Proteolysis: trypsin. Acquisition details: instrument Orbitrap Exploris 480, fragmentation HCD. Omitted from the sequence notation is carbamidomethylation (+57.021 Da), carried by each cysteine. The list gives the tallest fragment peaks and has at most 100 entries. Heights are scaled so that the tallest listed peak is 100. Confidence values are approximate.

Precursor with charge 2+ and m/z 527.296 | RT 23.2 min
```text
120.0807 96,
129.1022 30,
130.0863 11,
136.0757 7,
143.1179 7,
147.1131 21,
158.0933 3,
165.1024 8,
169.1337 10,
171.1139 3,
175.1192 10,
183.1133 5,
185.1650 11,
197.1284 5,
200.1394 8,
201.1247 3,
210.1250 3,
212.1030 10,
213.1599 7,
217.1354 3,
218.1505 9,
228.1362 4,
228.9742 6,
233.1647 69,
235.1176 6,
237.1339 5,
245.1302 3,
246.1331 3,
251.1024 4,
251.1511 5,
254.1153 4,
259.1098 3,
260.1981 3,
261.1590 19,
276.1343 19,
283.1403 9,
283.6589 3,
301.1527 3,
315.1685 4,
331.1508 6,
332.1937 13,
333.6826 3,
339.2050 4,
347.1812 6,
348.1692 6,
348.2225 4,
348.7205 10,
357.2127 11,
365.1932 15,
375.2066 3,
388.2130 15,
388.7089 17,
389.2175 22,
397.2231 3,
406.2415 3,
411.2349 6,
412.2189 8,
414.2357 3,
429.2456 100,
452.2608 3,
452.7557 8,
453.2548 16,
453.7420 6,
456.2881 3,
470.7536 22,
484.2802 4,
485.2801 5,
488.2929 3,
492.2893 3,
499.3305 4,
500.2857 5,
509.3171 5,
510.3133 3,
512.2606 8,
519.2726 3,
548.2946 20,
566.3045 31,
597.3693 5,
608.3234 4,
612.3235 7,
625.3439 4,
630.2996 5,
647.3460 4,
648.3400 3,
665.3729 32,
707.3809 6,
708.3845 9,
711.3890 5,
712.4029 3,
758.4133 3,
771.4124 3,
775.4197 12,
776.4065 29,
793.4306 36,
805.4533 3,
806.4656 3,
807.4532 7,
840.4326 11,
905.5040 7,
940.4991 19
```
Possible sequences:
#1 LFQVHPNAK (99%)
Modifications: none | Chemical formula: C49H76N14O12 | Matched intensity: 65% | Cleavages seen: 8 of 8 | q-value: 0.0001 | Precursor neutral mass: 1052.577 Da | Order not shown by the fragments: none
Annotated peaks: 120.0807 (immonium F), 129.1022 (y1-H2O), 130.0863 (y1-NH3), 147.1131 (y1), 200.1394 (y2-H2O), 201.1247 (y2-NH3), 212.1030 (int(PN)), 218.1505 (y2), 228.1362 (int(QV)), 233.1647 (a2), 235.1176 (int(HP)), 237.1339 (int(VH)), 261.1590 (b2), 276.1343 (int(FQ)), 283.1403 (int(PNA)), 283.6589 (y5 2+), 315.1685 (y3-NH3), 332.1937 (y3), 365.1932 (int(QVH)), 388.7089 (y7-NH3 2+), 389.2175 (b3), 397.2231 (y7 2+), 411.2349 (y4-H2O), 412.2189 (y4-NH3), 429.2456 (y4), 470.7536 (y8 2+), 488.2929 (b4), 512.2606 (int(FQVH)), 566.3045 (y5), 608.3234 (b5-NH3), 625.3439 (b5), 648.3400 (y6-NH3), 665.3729 (y6), 776.4065 (y7-NH3), 793.4306 (y7), 940.4991 (y8)